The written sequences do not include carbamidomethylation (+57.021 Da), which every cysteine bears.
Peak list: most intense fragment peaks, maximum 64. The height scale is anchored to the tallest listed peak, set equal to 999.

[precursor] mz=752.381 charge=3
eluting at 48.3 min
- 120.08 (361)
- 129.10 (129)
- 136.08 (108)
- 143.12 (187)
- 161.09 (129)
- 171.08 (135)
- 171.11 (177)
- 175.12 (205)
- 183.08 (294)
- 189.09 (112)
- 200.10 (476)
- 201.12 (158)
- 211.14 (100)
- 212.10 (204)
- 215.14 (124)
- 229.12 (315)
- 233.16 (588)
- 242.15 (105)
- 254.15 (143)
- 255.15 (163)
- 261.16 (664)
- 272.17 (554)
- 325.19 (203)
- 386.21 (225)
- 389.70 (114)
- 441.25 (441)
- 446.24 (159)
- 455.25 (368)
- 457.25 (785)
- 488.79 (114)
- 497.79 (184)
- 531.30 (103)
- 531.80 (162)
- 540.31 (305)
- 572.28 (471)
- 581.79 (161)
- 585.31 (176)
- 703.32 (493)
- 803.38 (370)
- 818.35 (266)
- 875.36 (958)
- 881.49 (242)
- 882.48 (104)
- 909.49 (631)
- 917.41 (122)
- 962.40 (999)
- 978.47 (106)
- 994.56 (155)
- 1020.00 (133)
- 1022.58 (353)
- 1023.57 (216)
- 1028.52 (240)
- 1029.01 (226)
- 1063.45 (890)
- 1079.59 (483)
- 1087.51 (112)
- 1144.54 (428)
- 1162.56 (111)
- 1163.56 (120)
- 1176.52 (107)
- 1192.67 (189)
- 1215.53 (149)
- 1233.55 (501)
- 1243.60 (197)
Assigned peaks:
| m/z | ion |
|---|---|
| 175.12 | y1 +R |
| 272.17 | y2 +P |
| 386.21 | y3 +N |
| 457.25 | y4 +A |
| 572.28 | y5 +D |
| 703.32 | y6 +M |
| 818.35 | y7 +D |
| 875.36 | y8 +G |
| 962.40 | y9 +S |
| 1063.45 | y10 +T |
| 1176.52 | y11 +L |
| 1233.55 | y12 +G |
| 1028.52 | y19 2+ |
| 200.10 | b2 +AQ |
| 585.31 | b5 +TQR |
| 909.49 | b8 +PNL |
| 455.25 | b8 2+ |
| 1022.58 | b9 +I |
| 1079.59 | b10 +G |
| 540.31 | b10 2+ |
| 255.15 | y2-NH3 |
| 1215.53 | y12-H2O |
| 1020.00 | y19-NH3 2+ |
| 183.08 | b2-NH3 |
| 389.70 | b7-H2O 2+ |
| 446.24 | b8-H2O 2+ |
| 531.30 | b10-H2O 2+ |
| 881.49 | a8 |
| 143.12 | IG-CO internal |
| 161.09 | TS-CO internal |
| 171.08 | TS-H2O internal |
| 171.11 | IG internal |
| 189.09 | TS internal |
| 212.10 | PN internal |
| 215.14 | LT internal |
| 325.19 | PNL internal |
Shortlist: {"AQTQRPNLIGLTSGDMDANPR": 0.99}
Mods: none
Chemical formula: C92H155N31O33S
Bonds covered: 15 of 20
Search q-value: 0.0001
Taxon: Mus musculus
Observed mass: 2254.121 Da
Residues whose order the peaks leave open: A1-Q2, T3-R5, P6-L8

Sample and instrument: organism=Mus musculus. Sample details: strain: E14 mouse embryonic stem cells; material: cell lysate; genotype: stable expression of human PADI4; extract: cyclic peptide pull-down. Digestion protease: trypsin. Instrument: Q Exactive, HCD.